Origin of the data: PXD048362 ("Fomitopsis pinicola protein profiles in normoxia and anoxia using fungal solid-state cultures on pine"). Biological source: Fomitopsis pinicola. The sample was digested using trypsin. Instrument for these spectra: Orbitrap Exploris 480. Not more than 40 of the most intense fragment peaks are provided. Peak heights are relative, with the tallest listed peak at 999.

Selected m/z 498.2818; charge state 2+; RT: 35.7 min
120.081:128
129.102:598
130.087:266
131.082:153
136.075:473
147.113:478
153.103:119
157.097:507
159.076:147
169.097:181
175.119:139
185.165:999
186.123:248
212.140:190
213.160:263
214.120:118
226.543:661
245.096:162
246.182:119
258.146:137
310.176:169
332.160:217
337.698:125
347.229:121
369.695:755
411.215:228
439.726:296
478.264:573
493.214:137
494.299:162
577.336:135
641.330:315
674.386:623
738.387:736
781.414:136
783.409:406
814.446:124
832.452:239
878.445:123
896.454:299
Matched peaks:
ion	m/z
y1-H2O	129.102
y1-NH3	130.087
imm. Y	136.075
y1	147.113
a2	185.165
b2	213.160
y2	310.176
internal AYP	332.160
y4	478.264
y5	641.330
y7	783.409
Potential peptides:
1. LVAAYPAYK	99%
Formula: C49H74N10O12
Bonds covered: 5 of 8
Another precursor seems to contribute: VGTPM(+15.99)FTVK, 2+, precursor 498.27. Ions: b2 157.097, y2 246.182, b3 258.146, y3 347.229, y4 494.299, y6 738.387, y8 896.454